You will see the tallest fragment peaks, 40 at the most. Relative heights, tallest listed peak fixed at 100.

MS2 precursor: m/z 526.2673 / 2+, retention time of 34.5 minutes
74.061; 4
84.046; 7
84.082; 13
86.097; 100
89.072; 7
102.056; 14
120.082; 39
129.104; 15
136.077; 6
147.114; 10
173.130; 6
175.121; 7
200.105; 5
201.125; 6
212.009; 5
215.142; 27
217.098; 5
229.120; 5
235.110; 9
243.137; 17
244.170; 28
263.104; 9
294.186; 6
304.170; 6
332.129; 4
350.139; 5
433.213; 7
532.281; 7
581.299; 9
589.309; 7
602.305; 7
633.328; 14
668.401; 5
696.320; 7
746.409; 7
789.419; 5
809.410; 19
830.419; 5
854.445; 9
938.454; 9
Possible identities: {"FDSIVMDPK": "very strong, 99%"}
Modified residues: none | Molecular formula: C47H74N10O15S | Calculated mass: 1050.5056 Da | Mass error: +13.7 ppm | Explained intensity: 53% | Bonds covered: 5 of 8 | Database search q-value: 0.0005 | From protein: Protein disulfide-isomerase A4 (PDIA4, P13667) | Location: 535-543 | Taxon: Homo sapiens | Neutral mass: 1050.520 Da | Specificity: one end was not made by the enzyme
Ion assignments:
imm. K-17	84.082
imm. L/I	86.097
imm. F	120.082
y1-18	129.104
y1	147.114
internal-SI-28	173.130
internal-SI	201.125
a2	235.110
y2	244.170
b2	263.104
b3-18	332.129
b3	350.139
y5	589.309
y7	789.419

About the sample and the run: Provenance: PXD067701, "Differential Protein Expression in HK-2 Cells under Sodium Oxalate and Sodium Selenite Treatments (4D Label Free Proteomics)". Taxon: Homo sapiens. Sample conditions: strain: HK-2; material: cells. The peptides result from digestion with trypsin. Fragmentation by HCD; spectra measured on Q Exactive.